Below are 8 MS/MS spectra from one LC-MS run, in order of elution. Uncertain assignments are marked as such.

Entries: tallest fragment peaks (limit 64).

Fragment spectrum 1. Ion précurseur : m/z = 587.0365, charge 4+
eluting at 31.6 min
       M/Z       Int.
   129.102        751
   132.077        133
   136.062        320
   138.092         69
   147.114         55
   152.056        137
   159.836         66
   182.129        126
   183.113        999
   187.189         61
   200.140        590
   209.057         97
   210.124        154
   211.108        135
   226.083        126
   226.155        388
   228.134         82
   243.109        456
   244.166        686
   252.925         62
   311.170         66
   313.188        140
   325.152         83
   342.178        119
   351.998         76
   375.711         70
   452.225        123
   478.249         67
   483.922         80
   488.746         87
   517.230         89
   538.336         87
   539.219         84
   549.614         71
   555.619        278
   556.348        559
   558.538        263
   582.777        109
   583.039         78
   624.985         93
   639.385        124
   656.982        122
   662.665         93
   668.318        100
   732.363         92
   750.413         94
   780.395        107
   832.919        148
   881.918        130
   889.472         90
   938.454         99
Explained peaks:
y1 +K	147.114
y2 +P	244.166
y5 +PSK	556.348
y16^2+	881.918
y17^2+ +I	938.454
b2 +QV	228.134
b3 +N	342.178
y1-H2O	129.102
y2-H2O	226.155
y5-H2O	538.336
y6-H3PO4	639.385
y8-NH3^2+	488.746
y16-H3PO4^2+	832.919
y17-H3PO4^2+	889.472
b2-H2O	210.124
b2-NH3	211.108
b3-NH3	325.152
b4-H2O	452.225
b8-H2O	780.395
a2	200.140
parent-NH3^4+	582.777
internal PSK	313.188
Proposed peptides: {"QVNQISGAHNTSDKQT[Phospho]PSKPK": "medium"}

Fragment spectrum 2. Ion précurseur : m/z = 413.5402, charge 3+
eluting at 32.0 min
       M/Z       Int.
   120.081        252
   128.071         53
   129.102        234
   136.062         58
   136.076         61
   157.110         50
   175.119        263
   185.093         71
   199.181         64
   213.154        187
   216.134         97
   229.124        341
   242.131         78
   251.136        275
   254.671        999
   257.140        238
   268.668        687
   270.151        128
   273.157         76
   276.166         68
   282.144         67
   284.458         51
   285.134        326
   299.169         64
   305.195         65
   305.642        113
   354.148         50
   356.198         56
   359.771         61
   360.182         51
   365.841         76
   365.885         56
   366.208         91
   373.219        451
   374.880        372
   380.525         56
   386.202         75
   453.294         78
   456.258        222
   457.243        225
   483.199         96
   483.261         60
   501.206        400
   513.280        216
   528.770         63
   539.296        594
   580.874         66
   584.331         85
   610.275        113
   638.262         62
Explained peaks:
y1 +R	175.119
y2 +T	276.166
y3 +P	373.219
b4	453.294
b5 +M	584.331
y1-H2O	157.110
y4-H3PO4	456.258
Proposed peptides: {"RKPAMTT[Phospho]PTR": "fairly high", "RKPAMT[Phospho]TPTR": "very low"}
The site of the modification is ambiguous.

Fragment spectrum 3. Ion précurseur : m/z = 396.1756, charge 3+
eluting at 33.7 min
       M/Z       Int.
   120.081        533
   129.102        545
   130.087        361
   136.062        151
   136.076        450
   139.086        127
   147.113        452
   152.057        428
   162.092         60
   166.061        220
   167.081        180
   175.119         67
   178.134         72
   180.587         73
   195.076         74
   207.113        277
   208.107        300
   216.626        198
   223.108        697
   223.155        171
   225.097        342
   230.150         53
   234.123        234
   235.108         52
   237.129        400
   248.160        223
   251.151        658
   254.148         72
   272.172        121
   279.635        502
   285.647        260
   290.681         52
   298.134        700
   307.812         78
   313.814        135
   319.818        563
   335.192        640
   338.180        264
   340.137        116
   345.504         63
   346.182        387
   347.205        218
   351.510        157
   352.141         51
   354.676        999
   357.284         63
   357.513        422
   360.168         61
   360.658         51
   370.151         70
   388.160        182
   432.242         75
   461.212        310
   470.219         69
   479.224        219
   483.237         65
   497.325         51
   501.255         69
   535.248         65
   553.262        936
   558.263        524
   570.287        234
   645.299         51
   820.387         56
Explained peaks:
y1 +K	147.113
y2 +T	248.160
y3 +S	335.192
y4 +P	432.242
y4^2+	216.626
b2 +LH	251.151
b3 +S	338.180
b4 +Y	501.255
y1-H2O	129.102
y1-NH3	130.087
y2-H2O	230.150
b4-H2O	483.237
a2	223.155
internal HSY-H2O	370.151
internal HSY	388.160
Imm-Y	136.076
Proposed peptides: {"LHSYSS[Phospho]PSTK": "low", "LHSYS[Phospho]SPSTK": "very low"}
The site of the modification is ambiguous.

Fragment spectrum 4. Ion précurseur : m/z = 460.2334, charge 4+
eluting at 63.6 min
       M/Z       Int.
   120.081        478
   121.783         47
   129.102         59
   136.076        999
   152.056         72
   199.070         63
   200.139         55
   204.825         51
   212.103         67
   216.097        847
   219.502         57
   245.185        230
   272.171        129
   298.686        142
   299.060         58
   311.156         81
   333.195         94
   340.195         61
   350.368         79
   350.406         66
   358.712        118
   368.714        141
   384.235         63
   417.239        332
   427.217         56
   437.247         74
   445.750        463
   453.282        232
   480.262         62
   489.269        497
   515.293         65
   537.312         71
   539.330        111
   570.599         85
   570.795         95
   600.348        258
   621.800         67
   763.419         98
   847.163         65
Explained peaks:
y2 +PR	272.171
y5^2+ +PAR	298.686
y8^3+ +PAS[Phospho]	311.156
y15^3+	570.599
b3 +KPN	340.195
b4 +I	453.282
b5 +F	600.348
b6 +Y	763.419
y6-H3PO4^2+	333.195
y7-H3PO4^2+	368.714
y8-H3PO4^2+	417.239
y9-H3PO4^2+	445.750
y10-H3PO4^2+	489.269
y11-H3PO4^2+	570.795
internal PN	212.103
Imm-F	120.081
Imm-Y	136.076
Proposed peptides: {"KPNIFYSGPAS[Phospho]PARPR": "high"}

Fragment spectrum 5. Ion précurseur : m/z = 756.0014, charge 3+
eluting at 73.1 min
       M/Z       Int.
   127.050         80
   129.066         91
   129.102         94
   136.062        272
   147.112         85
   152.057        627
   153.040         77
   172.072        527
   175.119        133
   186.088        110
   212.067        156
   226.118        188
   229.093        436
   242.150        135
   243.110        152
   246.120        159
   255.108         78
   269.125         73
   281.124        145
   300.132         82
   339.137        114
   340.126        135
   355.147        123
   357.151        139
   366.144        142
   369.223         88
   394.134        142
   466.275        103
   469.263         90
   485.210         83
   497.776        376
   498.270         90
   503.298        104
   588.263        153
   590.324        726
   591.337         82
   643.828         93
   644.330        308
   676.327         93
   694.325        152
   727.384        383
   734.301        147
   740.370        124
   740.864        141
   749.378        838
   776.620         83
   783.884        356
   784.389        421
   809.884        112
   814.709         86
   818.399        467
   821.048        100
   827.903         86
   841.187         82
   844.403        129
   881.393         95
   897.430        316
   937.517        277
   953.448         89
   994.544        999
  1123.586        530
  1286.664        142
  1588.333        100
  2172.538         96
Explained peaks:
y1 +R	175.119
y4 +LQS	503.298
y5 +S	590.324
y6 +H	727.384
y8 +PL	937.517
y8^2+	469.263
y9 +G	994.544
y9^2+	497.776
y10 +E	1123.586
y11^2+ +Y	643.828
y13^2+ +PN	749.378
b2 +NG	172.072
b3 +G	229.093
b4 +Q	357.151
y13-H2O^2+	740.370
y13-NH3^2+	740.864
y14-H3PO4^2+	783.884
b3-NH3	212.067
b4-H2O	339.137
b4-NH3	340.126
internal GQ	186.088
internal LQ	242.150
internal GGQ	243.110
y14-H3PO4^2+ isotope	784.389
Proposed peptides: {"NGGQASSS[Phospho]PNYEGPLHSLQSR": "fairly high"}

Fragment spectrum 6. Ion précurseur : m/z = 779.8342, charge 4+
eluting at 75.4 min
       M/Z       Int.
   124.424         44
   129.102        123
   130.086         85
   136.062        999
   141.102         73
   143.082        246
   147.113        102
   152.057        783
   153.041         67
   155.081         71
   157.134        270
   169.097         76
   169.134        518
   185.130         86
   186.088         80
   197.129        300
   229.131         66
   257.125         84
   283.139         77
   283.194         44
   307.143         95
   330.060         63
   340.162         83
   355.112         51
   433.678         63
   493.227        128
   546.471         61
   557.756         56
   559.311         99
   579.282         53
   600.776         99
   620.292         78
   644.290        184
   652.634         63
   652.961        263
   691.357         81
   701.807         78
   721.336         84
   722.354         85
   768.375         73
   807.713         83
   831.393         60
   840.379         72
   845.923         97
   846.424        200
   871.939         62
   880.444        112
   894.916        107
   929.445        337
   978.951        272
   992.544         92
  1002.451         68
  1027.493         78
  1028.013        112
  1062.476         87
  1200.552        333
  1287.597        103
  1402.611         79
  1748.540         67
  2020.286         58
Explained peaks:
y1 +K	147.113
y2 +C[Carbamidomethyl]	307.143
y3 +W	493.227
y5 +VE	721.336
y8 +GSH	1002.451
y10 +PT	1200.552
y10^2+	600.776
y11 +S	1287.597
y11^2+	644.290
y12 +D	1402.611
y12^2+	701.807
b2 +AA	143.082
b4 +GG	257.125
y1-H2O	129.102
y1-NH3	130.086
y6-H2O	840.379
a4	229.131
internal AGG	186.088
Proposed peptides: {"AAGGATAGS[Phospho]RQPS[Phospho]VETLDSPTGSHVEWC[Carbamidomethyl]K": "very low", "AAGGAT[Phospho]AGSRQPS[Phospho]VETLDSPTGSHVEWC[Carbamidomethyl]K": "very low", "AAGGAT[Phospho]AGS[Phospho]RQPSVETLDSPTGSHVEWC[Carbamidomethyl]K": "very low", "AAGGATAGS[Phospho]RQPSVET[Phospho]LDSPTGSHVEWC[Carbamidomethyl]K": "very low"}
The site of the modification is ambiguous.

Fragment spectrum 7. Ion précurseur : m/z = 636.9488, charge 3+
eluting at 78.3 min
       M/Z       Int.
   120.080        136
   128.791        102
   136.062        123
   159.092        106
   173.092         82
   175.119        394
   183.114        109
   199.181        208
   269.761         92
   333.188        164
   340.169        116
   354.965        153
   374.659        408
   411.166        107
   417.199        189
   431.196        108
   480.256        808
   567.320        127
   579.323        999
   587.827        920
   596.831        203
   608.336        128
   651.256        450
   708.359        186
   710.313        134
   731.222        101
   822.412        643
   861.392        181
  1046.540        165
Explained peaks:
y1 +R	175.119
y3 +AS	333.188
y4 +F	480.256
y5 +V	579.323
y7 +NE	822.412
b6-H3PO4	651.256
b6-H2O	731.222
b7-H3PO4^2+	374.659
b8-H3PO4	861.392
b8-H3PO4^2+	431.196
Imm-F	120.080
Proposed peptides: {"S[Phospho]PSMHEPLQNEVFASR": "fairly high", "SPS[Phospho]MHEPLQNEVFASR": "very low"}
The site of the modification is ambiguous.

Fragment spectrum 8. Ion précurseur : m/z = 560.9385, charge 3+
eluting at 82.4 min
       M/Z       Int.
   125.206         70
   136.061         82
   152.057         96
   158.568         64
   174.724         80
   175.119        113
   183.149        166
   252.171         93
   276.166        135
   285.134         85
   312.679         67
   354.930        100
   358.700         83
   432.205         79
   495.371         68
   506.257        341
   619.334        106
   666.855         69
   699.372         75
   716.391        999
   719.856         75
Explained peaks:
y1 +R	175.119
y2 +T	276.166
y4 +TE	506.257
y5 +L	619.334
y6 +P	716.391
y6^2+	358.700
y6-NH3	699.372
Proposed peptides: {"LSQMQS[Phospho]PIPLTETR": "medium", "LS[Phospho]QMQSPIPLTETR": "very low"}
The site of the modification is ambiguous.

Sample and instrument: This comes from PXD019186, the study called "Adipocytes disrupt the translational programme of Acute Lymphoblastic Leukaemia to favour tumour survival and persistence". Source species: Homo sapiens. The study asks how bone marrow adipocytes change the signalling of acute lymphoblastic leukaemia cells. Nalm-6 cells were co-cultured with 3T3-L1 adipocytes or pre-adipocytes for 24 or 72 h, then profiled by label-free phosphoproteomics. There were two biological replicates per condition, each injected twice. Recorded for this sample: strain: Nalm-6; material: leukaemia cells isolated from co-culture; health: acute lymphoblastic leukaemia; medium: RPMI 1640 with 10% FBS; extract: phosphopeptides (TiO2 enrichment). The protein sample was treated with trypsin for digestion. Fragmentation by HCD; spectra measured on Q Exactive.